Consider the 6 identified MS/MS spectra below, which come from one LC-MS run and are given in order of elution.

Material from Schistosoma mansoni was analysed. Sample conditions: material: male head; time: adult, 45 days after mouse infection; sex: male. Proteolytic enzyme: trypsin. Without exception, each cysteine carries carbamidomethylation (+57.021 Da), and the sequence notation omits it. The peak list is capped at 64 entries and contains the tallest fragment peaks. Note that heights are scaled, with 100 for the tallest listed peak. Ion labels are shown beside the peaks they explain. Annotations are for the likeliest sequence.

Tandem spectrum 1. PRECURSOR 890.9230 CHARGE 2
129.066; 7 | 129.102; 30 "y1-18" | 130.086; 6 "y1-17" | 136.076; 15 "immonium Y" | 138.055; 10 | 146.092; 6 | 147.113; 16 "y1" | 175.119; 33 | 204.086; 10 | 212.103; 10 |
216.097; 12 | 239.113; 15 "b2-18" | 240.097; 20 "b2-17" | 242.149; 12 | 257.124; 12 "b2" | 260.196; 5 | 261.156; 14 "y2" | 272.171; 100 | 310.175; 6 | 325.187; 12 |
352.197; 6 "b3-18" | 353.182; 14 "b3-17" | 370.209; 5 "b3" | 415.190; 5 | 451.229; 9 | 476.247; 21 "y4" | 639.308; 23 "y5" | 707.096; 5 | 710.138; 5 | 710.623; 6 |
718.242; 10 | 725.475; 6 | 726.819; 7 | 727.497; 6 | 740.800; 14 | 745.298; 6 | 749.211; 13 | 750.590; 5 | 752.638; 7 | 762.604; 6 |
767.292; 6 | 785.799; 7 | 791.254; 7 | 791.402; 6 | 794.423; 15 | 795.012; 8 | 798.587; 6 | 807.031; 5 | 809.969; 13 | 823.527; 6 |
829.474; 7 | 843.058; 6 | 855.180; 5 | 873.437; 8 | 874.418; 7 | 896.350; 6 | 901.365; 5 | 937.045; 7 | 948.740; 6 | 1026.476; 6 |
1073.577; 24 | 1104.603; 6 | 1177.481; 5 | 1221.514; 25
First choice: QQIQTESNNVYTNNK
Conf.: strong, 90%
PTMs: none; Theoretical neutral mass: 1779.8388 Da

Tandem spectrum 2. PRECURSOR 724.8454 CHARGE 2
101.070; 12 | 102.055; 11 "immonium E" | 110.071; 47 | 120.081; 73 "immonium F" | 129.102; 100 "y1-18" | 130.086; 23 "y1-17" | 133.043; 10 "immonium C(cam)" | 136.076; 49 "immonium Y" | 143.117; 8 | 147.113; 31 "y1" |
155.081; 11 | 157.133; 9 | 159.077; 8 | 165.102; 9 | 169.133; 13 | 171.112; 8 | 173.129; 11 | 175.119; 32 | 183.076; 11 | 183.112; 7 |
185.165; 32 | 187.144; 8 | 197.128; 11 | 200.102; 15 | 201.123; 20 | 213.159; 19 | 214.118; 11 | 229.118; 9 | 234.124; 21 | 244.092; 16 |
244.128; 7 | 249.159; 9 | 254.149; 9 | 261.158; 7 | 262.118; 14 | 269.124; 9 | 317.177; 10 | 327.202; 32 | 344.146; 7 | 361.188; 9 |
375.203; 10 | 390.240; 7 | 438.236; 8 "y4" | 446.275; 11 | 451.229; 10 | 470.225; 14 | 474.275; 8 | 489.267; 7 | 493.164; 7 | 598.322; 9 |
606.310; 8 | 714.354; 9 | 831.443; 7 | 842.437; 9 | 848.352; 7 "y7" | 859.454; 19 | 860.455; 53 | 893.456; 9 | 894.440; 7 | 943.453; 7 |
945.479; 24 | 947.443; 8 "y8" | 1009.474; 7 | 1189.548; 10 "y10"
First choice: MKLEVCSYSGFK
Conf.: strong, 90%
PTMs: only the fixed ones; Theoretical neutral mass: 1447.6840 Da

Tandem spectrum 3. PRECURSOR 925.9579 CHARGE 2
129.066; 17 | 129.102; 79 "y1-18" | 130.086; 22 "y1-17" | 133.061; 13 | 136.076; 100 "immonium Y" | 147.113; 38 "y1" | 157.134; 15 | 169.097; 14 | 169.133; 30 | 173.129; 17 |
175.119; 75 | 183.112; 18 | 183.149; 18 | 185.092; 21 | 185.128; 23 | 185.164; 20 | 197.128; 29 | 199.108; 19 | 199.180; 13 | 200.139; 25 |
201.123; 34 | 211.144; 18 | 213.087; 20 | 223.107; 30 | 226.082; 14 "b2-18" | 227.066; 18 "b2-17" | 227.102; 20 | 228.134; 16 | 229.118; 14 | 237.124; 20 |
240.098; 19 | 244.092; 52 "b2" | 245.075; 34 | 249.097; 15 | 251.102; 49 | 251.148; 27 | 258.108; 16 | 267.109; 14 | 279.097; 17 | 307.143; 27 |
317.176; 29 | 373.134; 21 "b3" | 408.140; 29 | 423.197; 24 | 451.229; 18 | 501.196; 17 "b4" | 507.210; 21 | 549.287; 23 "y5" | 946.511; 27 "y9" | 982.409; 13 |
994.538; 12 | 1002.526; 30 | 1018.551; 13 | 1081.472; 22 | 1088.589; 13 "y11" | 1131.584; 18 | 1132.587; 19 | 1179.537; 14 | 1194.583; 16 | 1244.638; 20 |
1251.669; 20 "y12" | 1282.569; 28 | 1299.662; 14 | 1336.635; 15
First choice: DQEQVYAAGNLIDSSLK
Conf.: very strong, 99%
PTMs: none; Theoretical neutral mass: 1849.9058 Da

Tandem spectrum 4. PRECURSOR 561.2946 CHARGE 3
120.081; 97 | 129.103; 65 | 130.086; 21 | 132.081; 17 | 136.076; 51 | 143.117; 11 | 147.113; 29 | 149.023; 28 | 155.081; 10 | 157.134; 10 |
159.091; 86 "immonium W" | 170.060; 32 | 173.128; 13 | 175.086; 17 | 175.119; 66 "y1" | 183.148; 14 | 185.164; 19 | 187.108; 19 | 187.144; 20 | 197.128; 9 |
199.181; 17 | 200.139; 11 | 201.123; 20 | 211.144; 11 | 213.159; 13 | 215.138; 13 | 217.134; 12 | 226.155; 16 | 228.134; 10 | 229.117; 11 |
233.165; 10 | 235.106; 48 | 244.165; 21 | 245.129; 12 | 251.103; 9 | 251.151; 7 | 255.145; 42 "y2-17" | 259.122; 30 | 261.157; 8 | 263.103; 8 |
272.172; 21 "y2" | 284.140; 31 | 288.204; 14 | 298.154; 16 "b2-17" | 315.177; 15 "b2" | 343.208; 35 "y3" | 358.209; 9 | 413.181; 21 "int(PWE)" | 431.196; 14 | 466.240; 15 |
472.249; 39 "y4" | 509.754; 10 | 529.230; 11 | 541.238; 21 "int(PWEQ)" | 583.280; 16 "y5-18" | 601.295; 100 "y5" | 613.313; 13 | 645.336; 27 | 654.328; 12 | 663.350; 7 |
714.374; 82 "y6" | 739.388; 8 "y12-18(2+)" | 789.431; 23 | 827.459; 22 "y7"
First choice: WKPWEQLIEEAPR
Conf.: very strong, 99%
PTMs: none; Theoretical neutral mass: 1680.8624 Da

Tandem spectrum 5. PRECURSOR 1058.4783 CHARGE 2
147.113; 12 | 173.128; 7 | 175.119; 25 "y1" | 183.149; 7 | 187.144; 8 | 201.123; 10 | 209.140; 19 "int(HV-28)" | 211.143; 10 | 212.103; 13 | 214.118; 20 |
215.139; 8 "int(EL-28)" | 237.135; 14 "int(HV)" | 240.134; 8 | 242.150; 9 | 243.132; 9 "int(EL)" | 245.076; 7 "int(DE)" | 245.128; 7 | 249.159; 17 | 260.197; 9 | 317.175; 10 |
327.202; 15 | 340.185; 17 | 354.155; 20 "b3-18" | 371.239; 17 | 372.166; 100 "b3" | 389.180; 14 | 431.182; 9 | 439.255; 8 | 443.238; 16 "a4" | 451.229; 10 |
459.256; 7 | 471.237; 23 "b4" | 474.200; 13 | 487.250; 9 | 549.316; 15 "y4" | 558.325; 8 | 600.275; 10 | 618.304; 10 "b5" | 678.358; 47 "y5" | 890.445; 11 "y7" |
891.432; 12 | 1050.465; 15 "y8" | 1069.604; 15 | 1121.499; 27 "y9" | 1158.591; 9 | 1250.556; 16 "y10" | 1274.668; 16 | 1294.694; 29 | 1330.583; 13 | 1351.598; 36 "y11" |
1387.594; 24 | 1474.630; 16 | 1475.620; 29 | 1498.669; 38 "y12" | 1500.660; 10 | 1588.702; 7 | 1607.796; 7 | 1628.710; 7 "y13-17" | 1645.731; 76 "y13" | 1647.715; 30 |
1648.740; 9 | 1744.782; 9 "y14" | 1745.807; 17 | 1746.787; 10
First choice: YAHVFFTEACPDELFNR
Conf.: very strong, 99%
PTMs: only the fixed ones; Theoretical neutral mass: 2114.9520 Da

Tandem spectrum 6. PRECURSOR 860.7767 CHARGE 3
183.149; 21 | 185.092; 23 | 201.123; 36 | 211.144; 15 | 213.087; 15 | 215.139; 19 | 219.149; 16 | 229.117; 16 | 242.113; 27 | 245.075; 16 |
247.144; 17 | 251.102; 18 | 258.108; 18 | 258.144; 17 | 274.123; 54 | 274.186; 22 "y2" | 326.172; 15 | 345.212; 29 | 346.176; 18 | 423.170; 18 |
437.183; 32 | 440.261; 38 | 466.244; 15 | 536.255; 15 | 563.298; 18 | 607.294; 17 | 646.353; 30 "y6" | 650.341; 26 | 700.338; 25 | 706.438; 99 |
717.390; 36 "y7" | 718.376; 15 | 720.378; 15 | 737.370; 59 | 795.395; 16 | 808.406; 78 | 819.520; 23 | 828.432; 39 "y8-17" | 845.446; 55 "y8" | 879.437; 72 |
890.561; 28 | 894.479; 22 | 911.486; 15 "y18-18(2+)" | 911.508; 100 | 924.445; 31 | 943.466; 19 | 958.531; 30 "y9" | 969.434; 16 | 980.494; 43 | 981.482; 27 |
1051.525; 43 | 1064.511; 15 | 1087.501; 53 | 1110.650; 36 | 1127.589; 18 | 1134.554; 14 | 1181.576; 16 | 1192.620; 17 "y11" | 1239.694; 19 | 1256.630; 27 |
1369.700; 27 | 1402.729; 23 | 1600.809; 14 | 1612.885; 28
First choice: VGNIEDITSIGSTTSFLQATAAEVR
Conf.: strong, 90%
PTMs: none; Theoretical neutral mass: 2579.3079 Da